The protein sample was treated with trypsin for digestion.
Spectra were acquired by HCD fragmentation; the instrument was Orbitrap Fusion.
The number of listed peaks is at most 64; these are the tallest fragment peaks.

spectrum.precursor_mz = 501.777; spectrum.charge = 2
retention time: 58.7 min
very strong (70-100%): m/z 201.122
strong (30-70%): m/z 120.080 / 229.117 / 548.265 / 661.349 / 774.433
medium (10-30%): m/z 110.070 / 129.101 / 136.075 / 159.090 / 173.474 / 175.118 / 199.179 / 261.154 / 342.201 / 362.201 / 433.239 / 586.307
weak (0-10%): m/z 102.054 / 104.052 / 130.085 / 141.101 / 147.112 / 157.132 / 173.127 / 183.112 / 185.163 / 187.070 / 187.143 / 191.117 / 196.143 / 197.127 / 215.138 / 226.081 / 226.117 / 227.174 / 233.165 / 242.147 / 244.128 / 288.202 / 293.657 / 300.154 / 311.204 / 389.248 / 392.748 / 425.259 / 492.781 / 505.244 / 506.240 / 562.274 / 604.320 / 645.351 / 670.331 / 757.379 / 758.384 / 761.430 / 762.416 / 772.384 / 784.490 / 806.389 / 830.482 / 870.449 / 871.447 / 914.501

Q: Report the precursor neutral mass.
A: The expression (m/z − 1.00728) × 2 evaluates to 1001.539 Da.

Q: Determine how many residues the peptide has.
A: Peptide length = 9 residues.

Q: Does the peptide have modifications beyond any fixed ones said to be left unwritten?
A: No, nothing to report.

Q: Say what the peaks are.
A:
y1 147.11
y2 261.15
y3 362.20
y4 433.24
y5 548.27
y6 661.35
y7 774.43
b2 229.12
b3 342.20
y1-H2O 129.10
y1-NH3 130.09
y2-NH3 244.13
a2 201.12
internal-DA 187.07
internal-LL-CO 199.18
internal-LL 227.17
internal-LDA 300.15

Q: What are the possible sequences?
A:
  DLLLDATNK: confident, 99%

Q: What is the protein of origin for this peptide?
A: Laminin subunit beta-1-like protein (ROHU_033582, A0A498LCJ8), residues 1909 to 1917.